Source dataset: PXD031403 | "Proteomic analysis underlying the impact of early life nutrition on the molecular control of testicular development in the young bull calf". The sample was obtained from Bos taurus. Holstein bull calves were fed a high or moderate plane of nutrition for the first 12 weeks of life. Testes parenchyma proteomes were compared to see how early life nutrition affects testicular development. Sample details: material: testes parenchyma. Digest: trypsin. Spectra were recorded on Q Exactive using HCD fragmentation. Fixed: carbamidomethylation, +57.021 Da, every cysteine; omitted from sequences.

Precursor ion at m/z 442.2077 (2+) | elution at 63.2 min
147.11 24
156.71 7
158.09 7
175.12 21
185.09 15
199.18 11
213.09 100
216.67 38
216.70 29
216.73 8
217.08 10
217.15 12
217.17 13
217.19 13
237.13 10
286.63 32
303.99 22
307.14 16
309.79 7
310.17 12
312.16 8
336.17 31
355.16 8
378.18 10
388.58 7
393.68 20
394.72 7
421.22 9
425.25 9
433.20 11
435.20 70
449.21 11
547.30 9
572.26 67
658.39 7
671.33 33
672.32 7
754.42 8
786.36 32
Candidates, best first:
  PDVHGACK: 99%
Mods: only the fixed ones
Calculated mass: 882.4018 Da
Cleavages seen: 7 of 7
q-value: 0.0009
Cleavage: one end was not made by the enzyme
Residues the ladder does not order: none
Fragment annotation:
ion	m/z
y1+	147.11
a2+	185.09
b2+	213.09
internal VH	237.13
y5++	286.63
y2+	307.14
b3+	312.16
y6++	336.17
y3+	378.18
y7++	393.68
a4+	421.22
prec-H2O++	433.20
y4+	435.20
b4+	449.21
y5+	572.26
y6+	671.33
y7+	786.36